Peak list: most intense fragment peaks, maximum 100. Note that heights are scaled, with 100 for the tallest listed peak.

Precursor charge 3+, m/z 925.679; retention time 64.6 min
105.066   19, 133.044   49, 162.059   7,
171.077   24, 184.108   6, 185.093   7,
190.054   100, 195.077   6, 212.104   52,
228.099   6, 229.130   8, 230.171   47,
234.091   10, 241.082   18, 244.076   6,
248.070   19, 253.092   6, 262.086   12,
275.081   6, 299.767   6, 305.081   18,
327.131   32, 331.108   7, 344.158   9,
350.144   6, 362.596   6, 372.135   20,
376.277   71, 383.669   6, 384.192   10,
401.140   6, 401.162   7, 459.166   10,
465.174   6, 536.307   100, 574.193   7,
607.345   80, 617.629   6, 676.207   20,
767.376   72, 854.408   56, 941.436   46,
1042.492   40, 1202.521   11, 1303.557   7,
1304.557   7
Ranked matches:
1) [+42.0106]-M[+15.9949]DPNC[+57.0215]SC[+57.0215]STGGSC[+57.0215]TC[+57.0215]TSSC[+57.0215]AC[+57.0215]K[+229.1629] | 0.99
Calculated monoisotopic mass: 2774.0042 Da
Protein's organism: Mus musculus
Order not shown by the fragments: P3-C5, S6-C13
Fragment ions: 376.277 (y1) | 536.307 (y2) | 607.345 (y3) | 767.376 (y4) | 384.192 (y4++) | 854.408 (y5) | 941.436 (y6) | 1042.492 (y7) | 1202.521 (y8) | 1303.557 (y9) | 190.054 (b1) | 305.081 (b2) | 676.207 (b5) | 241.082 (b2-CH4SO) | 162.059 (a1) | 184.108 (PN-CO internal) | 212.104 (PN internal) | 234.091 (C[+57.0215]T-CO internal) | 244.076 (C[+57.0215]T-H2O internal) | 248.070 (C[+57.0215]S internal) | 262.086 (C[+57.0215]T internal) | 275.081 (NC[+57.0215] internal) | 327.131 (DPN internal) | 372.135 (PNC[+57.0215] internal) | 459.166 (PNC[+57.0215]S internal) | 133.044 (C(cam) immonium) | 230.171 (intact tag) | 1304.557 (y9 M+1)

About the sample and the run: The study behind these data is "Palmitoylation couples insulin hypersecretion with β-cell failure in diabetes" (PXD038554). The sample analysed here came from Mus musculus. Protease: trypsin. Acquisition instrument: Q Exactive HF.